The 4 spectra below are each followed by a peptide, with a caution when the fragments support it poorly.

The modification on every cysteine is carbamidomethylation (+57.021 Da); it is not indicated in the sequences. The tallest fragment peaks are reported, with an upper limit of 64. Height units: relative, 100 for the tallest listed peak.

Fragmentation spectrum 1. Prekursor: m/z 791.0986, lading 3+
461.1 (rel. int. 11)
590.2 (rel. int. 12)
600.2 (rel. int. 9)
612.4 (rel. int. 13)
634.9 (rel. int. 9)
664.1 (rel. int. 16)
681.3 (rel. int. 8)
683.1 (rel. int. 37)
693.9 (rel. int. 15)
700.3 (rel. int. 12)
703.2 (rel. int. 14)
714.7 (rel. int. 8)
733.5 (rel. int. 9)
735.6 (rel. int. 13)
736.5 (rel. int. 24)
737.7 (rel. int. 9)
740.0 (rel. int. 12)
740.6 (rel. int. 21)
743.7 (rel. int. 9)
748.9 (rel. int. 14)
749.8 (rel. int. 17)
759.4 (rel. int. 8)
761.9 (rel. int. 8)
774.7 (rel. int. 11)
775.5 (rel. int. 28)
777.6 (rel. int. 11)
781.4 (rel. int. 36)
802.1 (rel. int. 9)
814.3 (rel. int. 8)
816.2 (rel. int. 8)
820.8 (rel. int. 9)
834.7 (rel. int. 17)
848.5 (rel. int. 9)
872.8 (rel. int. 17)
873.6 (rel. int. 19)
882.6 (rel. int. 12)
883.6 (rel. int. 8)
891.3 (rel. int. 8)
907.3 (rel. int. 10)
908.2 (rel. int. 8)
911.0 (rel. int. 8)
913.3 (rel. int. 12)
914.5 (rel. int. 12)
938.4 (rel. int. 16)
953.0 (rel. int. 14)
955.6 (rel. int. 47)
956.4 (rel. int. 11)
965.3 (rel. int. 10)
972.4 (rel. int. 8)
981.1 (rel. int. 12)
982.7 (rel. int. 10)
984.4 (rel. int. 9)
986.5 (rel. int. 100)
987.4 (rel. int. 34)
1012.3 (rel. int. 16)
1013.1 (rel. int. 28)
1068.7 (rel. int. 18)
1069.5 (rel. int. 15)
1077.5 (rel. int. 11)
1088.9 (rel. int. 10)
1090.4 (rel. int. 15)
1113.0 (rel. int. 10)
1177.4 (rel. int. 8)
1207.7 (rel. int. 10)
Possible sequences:
1) SKIIGIDLGTTNS(fo)AVAVLEGGEAK, about even, 40%
2) SKIIGIDLGTT(fo)NSAVAVLEGGEAK, less likely, 20%
3) SKIIGIDLGT(fo)TNSAVAVLEGGEAK, less likely, 20%
4) S(fo)KIIGIDLGTTNSAVAVLEGGEAK, less likely, 5%
Peak identities under the best match: 461.1 y5, 590.2 y6, 873.6 y9, 972.4 y10, 612.4 b6, 700.3 b14^2+, 749.8 b15^2+, 1077.5 b22^2+, 1113.0 b23^2+, 955.6 y10-NH3 or b19^2+, 1013.1 b21^2+ or y21-H2O^2+

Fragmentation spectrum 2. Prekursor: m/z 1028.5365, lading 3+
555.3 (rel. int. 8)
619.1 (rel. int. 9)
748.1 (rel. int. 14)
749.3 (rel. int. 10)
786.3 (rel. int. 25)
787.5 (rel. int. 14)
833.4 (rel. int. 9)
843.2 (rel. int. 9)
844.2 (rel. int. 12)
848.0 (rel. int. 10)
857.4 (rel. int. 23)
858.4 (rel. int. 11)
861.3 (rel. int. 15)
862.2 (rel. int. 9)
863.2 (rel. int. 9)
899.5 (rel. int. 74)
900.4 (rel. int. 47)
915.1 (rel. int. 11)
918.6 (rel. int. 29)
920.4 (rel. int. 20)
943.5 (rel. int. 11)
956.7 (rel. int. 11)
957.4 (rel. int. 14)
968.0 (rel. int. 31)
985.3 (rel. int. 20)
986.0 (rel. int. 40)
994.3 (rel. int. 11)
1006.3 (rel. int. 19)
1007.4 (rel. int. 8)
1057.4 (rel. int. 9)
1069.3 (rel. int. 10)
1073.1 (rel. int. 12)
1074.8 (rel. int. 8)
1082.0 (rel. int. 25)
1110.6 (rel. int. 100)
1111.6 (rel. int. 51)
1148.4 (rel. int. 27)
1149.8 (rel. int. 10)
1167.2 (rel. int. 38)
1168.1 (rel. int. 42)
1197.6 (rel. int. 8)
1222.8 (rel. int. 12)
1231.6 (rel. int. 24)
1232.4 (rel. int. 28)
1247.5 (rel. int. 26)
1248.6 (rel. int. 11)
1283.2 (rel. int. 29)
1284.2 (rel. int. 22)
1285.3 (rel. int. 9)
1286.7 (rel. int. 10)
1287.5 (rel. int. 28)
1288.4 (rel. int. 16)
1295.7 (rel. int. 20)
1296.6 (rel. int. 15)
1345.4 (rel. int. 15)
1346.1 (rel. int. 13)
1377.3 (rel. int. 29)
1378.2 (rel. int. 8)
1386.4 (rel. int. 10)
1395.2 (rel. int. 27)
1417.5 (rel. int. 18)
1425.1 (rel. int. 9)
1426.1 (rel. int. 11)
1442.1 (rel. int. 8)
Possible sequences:
1) KFPTTGPQVLQGPGEGAGIVDIGDGQAVVFK picked at isotope +1, highly likely, 90%
Peak identities: 920.4 y9, 1148.4 y11, 1247.5 y12, 1417.5 y14, 915.1 y19^2+, 943.5 y20^2+, 857.4 b8, 1197.6 b11, 833.4 b17^2+, 918.6 b19^2+, 968.0 b20^2+, 1082.0 b22^2+, 1110.6 b23^2+, 1168.1 b24^2+, 1345.4 b28^2+, 1073.1 b22-H2O^2+, 1395.2 b29^2+ or y29-H2O^2+, 858.4 b8 iso1, 1248.6 y12 iso1

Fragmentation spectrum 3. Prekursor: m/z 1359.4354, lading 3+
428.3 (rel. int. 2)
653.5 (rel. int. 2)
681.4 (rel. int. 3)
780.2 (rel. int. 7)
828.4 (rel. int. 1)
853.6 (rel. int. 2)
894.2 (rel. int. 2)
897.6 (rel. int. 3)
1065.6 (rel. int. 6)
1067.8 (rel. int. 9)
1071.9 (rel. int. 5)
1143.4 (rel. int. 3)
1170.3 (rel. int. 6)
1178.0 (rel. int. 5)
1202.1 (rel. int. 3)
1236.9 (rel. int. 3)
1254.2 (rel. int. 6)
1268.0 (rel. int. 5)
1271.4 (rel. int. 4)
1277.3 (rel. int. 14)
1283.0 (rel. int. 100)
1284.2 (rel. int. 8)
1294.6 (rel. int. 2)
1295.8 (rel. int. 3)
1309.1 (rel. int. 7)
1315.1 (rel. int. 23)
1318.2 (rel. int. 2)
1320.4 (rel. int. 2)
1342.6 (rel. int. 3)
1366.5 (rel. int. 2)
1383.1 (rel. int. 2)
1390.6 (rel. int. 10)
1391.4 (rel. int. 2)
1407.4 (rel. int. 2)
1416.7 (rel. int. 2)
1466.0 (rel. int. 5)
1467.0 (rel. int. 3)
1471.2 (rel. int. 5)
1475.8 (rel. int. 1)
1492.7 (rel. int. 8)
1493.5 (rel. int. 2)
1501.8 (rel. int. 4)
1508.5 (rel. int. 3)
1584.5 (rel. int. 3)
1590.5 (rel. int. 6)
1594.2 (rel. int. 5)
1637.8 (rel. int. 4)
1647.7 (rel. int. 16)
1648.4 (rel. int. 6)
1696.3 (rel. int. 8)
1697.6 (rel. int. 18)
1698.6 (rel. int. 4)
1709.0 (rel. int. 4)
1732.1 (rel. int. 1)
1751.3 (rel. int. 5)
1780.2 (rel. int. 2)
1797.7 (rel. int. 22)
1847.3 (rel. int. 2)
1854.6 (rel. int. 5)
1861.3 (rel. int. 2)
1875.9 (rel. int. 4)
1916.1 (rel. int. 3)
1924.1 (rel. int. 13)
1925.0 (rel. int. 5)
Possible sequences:
1) NLPGVTVVNETGINVLDVVSNNKLVLTQAALSKVEEALI picked at isotope +2, about even, 40%
2) NLPGVTVVN(deam)ETGINVLDVVSNNKLVLTQAALSKVEEALI picked at isotope +1, less likely, 25%
3) NLPGVTVVNETGIN(deam)VLDVVSNNKLVLTQAALSKVEEALI picked at isotope +1, less likely, 20%
4) N(deam)LPGVTVVNETGINVLDVVSNNKLVLTQAALSKVEEALI picked at isotope +1, less likely, 5%
Peak identities under the best match: 1170.3 y22^2+, 1647.7 y31^2+, 1697.6 y32^2+, 1797.7 y34^2+, 1847.3 y35^2+, 1924.1 y37^2+, 1283.0 y37^3+, 681.4 b7, 1294.6 b13, 1067.8 b21^2+, 1501.8 b29^2+, 1594.2 b31^2+, 1751.3 b34^2+, 1277.3 y37-H2O^3+ or b37^3+, 1315.1 b38^3+ or y38-H2O^3+, 1390.6 y26^2+ or b14-H2O

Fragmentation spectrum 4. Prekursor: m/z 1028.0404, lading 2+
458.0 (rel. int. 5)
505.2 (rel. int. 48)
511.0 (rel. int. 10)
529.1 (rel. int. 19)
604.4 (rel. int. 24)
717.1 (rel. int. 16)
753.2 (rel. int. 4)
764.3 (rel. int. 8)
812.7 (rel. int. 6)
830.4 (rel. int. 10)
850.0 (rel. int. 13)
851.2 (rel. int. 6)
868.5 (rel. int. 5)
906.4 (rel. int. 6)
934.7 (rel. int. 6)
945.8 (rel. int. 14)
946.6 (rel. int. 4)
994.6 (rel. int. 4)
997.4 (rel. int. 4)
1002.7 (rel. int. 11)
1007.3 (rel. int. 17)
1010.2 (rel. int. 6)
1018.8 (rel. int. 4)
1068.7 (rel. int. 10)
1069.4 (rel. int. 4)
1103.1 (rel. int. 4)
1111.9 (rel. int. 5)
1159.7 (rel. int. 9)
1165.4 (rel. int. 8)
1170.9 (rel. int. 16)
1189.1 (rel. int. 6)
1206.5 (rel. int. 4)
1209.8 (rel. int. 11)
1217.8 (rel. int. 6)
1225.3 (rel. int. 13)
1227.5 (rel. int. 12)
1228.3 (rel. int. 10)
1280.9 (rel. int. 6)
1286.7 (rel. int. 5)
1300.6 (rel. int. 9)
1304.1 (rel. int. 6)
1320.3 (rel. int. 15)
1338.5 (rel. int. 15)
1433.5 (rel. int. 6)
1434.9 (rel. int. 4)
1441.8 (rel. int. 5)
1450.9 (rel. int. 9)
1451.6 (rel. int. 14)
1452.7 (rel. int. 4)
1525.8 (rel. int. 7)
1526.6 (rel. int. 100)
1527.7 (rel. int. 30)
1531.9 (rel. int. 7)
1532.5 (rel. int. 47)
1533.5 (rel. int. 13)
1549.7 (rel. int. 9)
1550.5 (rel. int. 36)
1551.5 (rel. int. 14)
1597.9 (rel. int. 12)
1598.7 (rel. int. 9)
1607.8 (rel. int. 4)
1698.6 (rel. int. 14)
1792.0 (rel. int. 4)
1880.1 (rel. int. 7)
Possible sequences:
1) DAGLTAPEIDEIILVGGS(fo)TR, about even, 55%
2) DAGLTAPEIDEIILVGGST(fo)R, less likely, 30%
Peak identities under the best match: 505.2 y5, 604.4 y6, 717.1 y7, 830.4 y8, 1300.6 y12, 1526.6 y14, 764.3 y14^2+, 1597.9 y15, 1698.6 y16, 906.4 y17^2+, 934.7 y18^2+, 458.0 b5, 529.1 b6, 868.5 b9, 1225.3 b12, 1338.5 b13, 1451.6 b14, 1550.5 b15, 1607.8 b16, 511.0 b6-H2O, 1433.5 b14-H2O, 1532.5 b15-H2O, 850.0 y16^2+ or b9-H2O, 1018.8 prec-H2O^2+, 1452.7 b14 iso1, 1527.7 y14 iso1, 1533.5 b15-H2O iso1, 1551.5 b15 iso1

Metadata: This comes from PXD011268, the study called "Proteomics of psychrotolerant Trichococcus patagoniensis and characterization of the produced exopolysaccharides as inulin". Origin (species): Trichococcus patagoniensis. The proteins underwent trypsin digestion. Spectra were acquired by CID fragmentation; the instrument was LTQ Orbitrap. Low-resolution MS/MS; allow 0.5 m/z on fragment masses.